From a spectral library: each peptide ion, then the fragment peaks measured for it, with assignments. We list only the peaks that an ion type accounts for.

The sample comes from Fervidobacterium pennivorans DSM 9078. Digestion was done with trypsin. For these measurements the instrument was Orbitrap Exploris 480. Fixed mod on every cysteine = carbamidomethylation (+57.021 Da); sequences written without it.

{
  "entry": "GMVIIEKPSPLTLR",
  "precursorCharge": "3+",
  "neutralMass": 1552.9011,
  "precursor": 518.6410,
  "moz": [161.074,175.119,189.069,288.137,355.198,392.240,456.291,577.350,599.390,633.890,686.420,783.472,911.574,1040.614],
  "height": [29,13,37,14,3,4,15,11,12,10,7,100,12,14],
  "label": ["a2+","y1+","b2+","b3+","int(EKP)","y7++","y8++","y10++","y5+","y11++","y6+","y7+","y8+","y9+"]
}
Certainty: 99%

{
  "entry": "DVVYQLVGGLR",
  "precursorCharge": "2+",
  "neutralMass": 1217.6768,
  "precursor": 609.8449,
  "moz": [136.075,175.119,187.107,215.102,314.170,391.197,402.246,501.313,614.397,725.431,742.456,905.518,1004.589],
  "height": [50,16,75,89,30,8,30,31,48,11,57,100,35],
  "label": ["imm(Y)","y1+","a2+","b2+","b3+","int(VYQ)","y4+","y5+","y6+","y7-NH3+","y7+","y8+","y9+"]
}
Certainty: 99%

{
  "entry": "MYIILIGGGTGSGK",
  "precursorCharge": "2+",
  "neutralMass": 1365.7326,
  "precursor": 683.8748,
  "moz": [129.102,130.086,136.076,147.113,199.181,204.135,227.176,249.159,267.116,277.155,291.167,295.111,340.259,348.188,390.240,408.195,449.235,493.284,503.322,506.258,521.280,563.278,602.290,620.300,634.368,715.372,733.384,828.455,846.468,959.552,1072.638],
  "height": [30,7,23,13,26,9,26,8,75,9,8,100,8,12,8,60,9,9,5,9,21,22,6,88,5,6,66,4,55,40,15],
  "label": ["y1-H2O+","y1-NH3+","imm(Y)","y1+","int(II-CO)","y2+","int(II)","int(YI-CO)","a2+","int(YI)","y3+","b2+","int(IIL)","y4+","int(YII)","b3+","y5+","a4+","int(YIIL)","y6+","b4+","y7+","y8-H2O+","y8+","b5+","y9-H2O+","y9+","y10-H2O+","y10+","y11+","y12+"]
}
Certainty: 99%

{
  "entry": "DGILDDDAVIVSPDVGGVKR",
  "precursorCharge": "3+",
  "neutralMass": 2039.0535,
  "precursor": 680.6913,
  "moz": [173.055,175.119,185.165,213.086,213.160,229.118,231.060,258.145,284.197,286.139,302.098,344.145,346.088,399.222,401.166,414.240,417.125,457.756,459.171,507.292,514.250,516.324,563.833,601.283,611.262,615.393,629.277,730.421,815.349,821.427,827.472,877.974,914.505,1013.573,1027.490,1126.657,1225.727],
  "height": [10,15,14,5,11,6,6,23,5,59,14,5,17,6,15,18,39,15,8,4,8,14,7,6,6,29,24,9,5,5,65,8,100,89,5,71,15],
  "label": ["b2+","y1+","int(VI-CO)","int(PD)","int(VI)","int(LD)","int(DD)","a3+","int(GIL)","b3+","int(DDA)","int(LDD)","int(DDD)","b4+","int(DDAV)","y8++","int(DDDA)","y9++","int(LDDD)","y10++","b5+","y5+","y11++","a6+","b6-H2O+","y6+","b6+","y7+","b8+","y16++","y8+","y17++","y9+","y10+","b10+","y11+","y12+"]
}
Certainty: 99%